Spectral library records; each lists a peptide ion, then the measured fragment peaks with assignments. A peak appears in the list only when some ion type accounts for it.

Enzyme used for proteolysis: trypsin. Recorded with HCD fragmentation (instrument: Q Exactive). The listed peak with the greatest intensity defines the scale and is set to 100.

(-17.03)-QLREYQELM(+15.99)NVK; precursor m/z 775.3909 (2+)
• 101.072=23 <Imm-Q>
• 102.056=21 <Imm-E>
• 129.103=79 <y1-H2O>
• 130.087=36 <y1-NH3>
• 136.076=30 <Imm-Y>
• 147.113=62 <y1>
• 197.129=14 <a2>
• 207.113=7 <b2-H2O>
• 246.182=24 <y2>
• 343.199=7 <y3-NH3>
• 360.225=13 <y3>
• 443.263=14 <y4-CH4SO>
• 465.720=14 <b7(2+)>
• 522.265=7 <b8(2+)>
• 673.333=10 <b5>
• 743.390=100 <precursor-CH4SO(2+)>
• 766.877=6 <precursor-NH3(2+)>
• 801.391=21 <b6>
• 930.434=53 <b7>
• 1043.519=29 <b8>
• 1126.552=10 <b9-CH4SO>
• 1190.557=9 <b9>
• 1240.602=18 <b10-CH4SO>
• 1304.594=9 <b10>
Chance of being right: 99%